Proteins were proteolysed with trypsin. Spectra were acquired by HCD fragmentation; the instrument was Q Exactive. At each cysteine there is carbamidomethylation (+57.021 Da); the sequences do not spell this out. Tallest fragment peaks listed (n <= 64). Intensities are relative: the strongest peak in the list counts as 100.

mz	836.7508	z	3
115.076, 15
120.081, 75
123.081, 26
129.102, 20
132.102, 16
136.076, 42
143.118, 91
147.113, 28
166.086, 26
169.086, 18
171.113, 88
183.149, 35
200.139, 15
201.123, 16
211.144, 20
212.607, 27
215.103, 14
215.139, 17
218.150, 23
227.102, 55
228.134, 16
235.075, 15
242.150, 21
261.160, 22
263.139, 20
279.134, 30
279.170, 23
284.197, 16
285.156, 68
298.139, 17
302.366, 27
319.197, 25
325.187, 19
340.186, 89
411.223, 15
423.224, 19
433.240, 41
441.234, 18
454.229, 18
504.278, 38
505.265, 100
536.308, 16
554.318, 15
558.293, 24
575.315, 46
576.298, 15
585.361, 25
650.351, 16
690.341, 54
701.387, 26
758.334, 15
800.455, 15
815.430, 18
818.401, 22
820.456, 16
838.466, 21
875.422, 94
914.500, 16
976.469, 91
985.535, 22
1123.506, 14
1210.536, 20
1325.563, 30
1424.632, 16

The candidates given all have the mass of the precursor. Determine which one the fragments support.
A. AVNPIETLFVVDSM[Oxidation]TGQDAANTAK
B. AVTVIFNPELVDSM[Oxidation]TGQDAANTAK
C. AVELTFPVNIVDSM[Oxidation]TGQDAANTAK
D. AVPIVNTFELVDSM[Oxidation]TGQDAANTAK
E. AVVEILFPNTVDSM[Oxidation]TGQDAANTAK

Answer: A
Matched fragment ions of the b and y series: 18 for A, 15 for B, 15 for C, 15 for D and 15 for E.

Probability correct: 99%
Annotated peaks: y1 at 147.113 | y2 at 218.150 | y3 at 319.197 | y4 at 433.240 | y5 at 504.278 | y6 at 575.315 | y7 at 690.341 | y8 at 818.401 | y9 at 875.422 | y10 at 976.469 | y11 at 1123.506 | y12 at 1210.536 | y13 at 1325.563 | y14 at 1424.632 | b2 at 171.113 | b3 at 285.156 | b8 at 838.466 | b9 at 985.535 | y1-H2O at 129.102 | y2-H2O at 200.139 | y2-NH3 at 201.123 | y6-NH3 at 558.293 | b8-H2O at 820.456 | a2 at 143.118 | int PI-CO at 183.149 | int PI at 211.144 | int VD at 215.103 | int TL at 215.139 | int SM[Oxidation] at 235.075 | int LF at 261.160 | int NPI at 325.187 | int PIE at 340.186 | int PIET at 441.234 | int NPIE at 454.229 | int PIETL at 554.318 | int PIETLF at 701.387 | immonium F at 120.081